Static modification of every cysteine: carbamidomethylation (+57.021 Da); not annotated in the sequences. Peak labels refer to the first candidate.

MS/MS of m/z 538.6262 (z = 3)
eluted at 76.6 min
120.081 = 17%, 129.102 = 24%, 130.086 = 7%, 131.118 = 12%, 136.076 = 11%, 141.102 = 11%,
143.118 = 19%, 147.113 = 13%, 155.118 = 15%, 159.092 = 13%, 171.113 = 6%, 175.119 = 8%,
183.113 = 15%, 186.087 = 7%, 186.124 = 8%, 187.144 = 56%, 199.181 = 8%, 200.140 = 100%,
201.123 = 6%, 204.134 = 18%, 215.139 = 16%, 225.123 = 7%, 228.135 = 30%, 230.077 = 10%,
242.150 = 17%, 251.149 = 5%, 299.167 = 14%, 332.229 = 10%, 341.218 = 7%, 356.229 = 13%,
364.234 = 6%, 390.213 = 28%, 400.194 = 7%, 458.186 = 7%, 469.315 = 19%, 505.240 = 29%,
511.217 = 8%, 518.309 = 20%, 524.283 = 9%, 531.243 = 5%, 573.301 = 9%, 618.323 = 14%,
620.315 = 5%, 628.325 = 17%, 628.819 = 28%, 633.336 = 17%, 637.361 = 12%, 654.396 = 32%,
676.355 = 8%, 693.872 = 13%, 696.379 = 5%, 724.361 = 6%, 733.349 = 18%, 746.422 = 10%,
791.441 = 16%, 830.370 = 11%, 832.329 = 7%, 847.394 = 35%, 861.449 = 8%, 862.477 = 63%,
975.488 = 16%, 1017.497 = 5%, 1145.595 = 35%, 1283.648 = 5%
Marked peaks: 147.113 = y1 +K, 204.134 = y2 +G, 390.213 = y3 +W, 505.240 = y4 +D, 618.323 = y5 +I, 733.349 = y6 +D, 847.394 = y7 +N, 1017.497 = y9 +GL, 356.229 = b3 +KNI, 469.315 = b4 +I, 654.396 = b6 +QG, 129.102 = y1-H2O, 130.086 = y1-NH3, 186.124 = y2-H2O, 830.370 = y7-NH3, 637.361 = b6-NH3, 341.218 = int(NII), 458.186 = int(NDID), 159.092 = imm W
Candidate sequences: {"KNIIQGLNDIDWGK": 0.70, "NIIQGLNDIDWGKK": 0.30}
More than one sequence is compatible with the scan.
Observed mass: 1612.857 Da

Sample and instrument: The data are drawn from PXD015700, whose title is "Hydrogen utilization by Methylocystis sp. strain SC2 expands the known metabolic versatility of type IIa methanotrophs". The specimen is from Methylocystis hydrogenophila. Digested with trypsin. Instrument of acquisition: Q Exactive.